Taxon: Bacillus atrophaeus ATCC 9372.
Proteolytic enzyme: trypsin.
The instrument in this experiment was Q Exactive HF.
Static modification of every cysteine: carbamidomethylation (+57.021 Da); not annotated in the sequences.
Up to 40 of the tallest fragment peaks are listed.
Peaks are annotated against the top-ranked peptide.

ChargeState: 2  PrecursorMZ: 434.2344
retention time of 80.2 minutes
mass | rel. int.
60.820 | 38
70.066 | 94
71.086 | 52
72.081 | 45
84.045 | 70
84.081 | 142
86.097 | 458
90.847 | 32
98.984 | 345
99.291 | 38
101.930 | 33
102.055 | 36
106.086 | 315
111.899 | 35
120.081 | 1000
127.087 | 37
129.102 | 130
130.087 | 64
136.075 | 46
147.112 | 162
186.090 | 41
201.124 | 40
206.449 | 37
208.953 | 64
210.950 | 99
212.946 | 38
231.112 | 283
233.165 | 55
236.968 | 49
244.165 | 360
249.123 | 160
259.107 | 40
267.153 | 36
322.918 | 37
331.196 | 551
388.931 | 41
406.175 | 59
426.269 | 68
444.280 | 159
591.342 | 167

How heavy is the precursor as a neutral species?
First m/z − 1.00728, then × 2: 866.454 Da.

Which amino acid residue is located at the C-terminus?
Lysine, i.e. K.

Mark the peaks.
ion	m/z
y1	147.112
y2	244.165
y3	331.196
y4	444.280
y5	591.342
y1-H2O	129.102
y1-NH3	130.087
y4-H2O	426.269
b2-H2O	259.107
b3-H2O	406.175
a1	102.055
a2	249.123
internal LS	201.124
imm(P)	70.066
imm(E-H2O)	84.045
imm(K-NH3)	84.081
imm(L/I)	86.097
imm(F)	120.081

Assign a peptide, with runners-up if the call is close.
EFFLSPK [0.99]

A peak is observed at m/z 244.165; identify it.
The signal at m/z 244.165 corresponds to y2, namely the last 2 residues (PK), charge 1+.